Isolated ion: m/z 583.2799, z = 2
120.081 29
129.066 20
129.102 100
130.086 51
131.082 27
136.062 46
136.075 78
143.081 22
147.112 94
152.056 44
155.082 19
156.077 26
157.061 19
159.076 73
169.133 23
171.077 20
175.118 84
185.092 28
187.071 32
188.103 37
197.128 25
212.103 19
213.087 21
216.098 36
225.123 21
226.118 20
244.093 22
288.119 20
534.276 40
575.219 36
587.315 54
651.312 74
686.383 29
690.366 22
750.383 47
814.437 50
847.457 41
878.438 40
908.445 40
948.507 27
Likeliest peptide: TGEGAVSLM[Oxidation]ER - 99%
Chemical formula: C46H80N14O19S
Monoisotopic mass: 1164.5445 Da
Error: +0.7 ppm
Cleavages seen: 5 of 10
Observed mass: 1164.545 Da
Residues whose order the peaks leave open: T1-G2, G4-A5, S7-E10
Peak annotations: 131.082 = a2; 159.076 = b2; 175.118 = y1; 244.093 = internal-GEG; 288.119 = b3; 587.315 = y5-CH4SO; 651.312 = y5; 686.383 = y6-CH4SO; 750.383 = y6; 814.437 = y8-CH4SO; 878.438 = y8

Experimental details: Origin (species): Homo sapiens. Recorded for this sample: strain: MOLM-14; material: cells; genotype: NRAS G12C; extract: multiplexed kinase inhibitor bead enrichment. Digestion: trypsin. These are HCD spectra acquired on Q Exactive HF.